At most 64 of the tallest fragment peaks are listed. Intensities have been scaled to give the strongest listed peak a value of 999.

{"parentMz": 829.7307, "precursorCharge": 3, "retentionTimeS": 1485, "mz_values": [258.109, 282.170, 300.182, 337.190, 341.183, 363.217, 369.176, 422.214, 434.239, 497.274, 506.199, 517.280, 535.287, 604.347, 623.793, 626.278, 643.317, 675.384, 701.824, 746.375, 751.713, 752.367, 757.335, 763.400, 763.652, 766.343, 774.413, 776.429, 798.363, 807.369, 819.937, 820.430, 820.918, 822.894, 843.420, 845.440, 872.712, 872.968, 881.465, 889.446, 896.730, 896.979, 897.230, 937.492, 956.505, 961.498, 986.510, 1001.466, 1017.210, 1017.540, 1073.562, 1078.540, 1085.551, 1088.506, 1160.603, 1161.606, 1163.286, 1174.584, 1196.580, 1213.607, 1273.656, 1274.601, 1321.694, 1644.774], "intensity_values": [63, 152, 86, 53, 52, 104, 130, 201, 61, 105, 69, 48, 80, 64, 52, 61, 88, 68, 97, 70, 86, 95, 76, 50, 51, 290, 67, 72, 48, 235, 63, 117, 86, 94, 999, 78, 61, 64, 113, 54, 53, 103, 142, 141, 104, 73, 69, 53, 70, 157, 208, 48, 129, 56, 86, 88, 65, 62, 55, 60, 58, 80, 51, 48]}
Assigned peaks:
m/z 258.109: int GAE
m/z 422.214: y9 2+
m/z 701.824: b12 2+
m/z 746.375: y8
m/z 757.335: b13-H2O 2+
m/z 766.343: b13 2+
m/z 822.894: b14 2+
m/z 843.420: y9
m/z 956.505: y10
m/z 1001.466: b9
m/z 1085.551: y11
m/z 1088.506: b10
m/z 1196.580: y12-NH3
m/z 1213.607: y12
m/z 1274.601: b11
m/z 1644.774: b14
Sequences that fit:
1. HGEKGTLYDSWQEIPGAEAAEAK 90%
Modified residues: none; Monoisotopic mass: 2486.1714 Da; Matched intensity: 38%; Bonds covered: 7 of 22; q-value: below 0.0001; From protein: 4-hydroxyphenylpyruvate dioxygenase (hppD, Q1D8M0); Observed mass: 2486.170 Da

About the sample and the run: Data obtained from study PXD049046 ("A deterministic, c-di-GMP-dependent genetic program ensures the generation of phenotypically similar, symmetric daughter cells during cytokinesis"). Origin (species): Myxococcus xanthus. The study asks how the diguanylate cyclase DmxA is recruited to the cell division site in Myxococcus xanthus and how its cytokinesis-timed c-di-GMP burst yields phenotypically similar daughter cells. Proximity labelling with miniTurbo-tagged baits (DmxA, FtsK) versus an sfGFP-miniTurbo control was used in cephalexin-treated cells to find divisome partners. Sample conditions: material: cells; treatment: biotin 100 µM and cephalexin 35 µg/ml; time: 4 h; medium: 1% CTT liquid medium; extract: streptavidin enrichment of biotinylated proteins, on-bead tryptic digest. The proteins were cleaved with trypsin. The measurements used Orbitrap Exploris 480 as the mass spectrometer and HCD for fragmentation.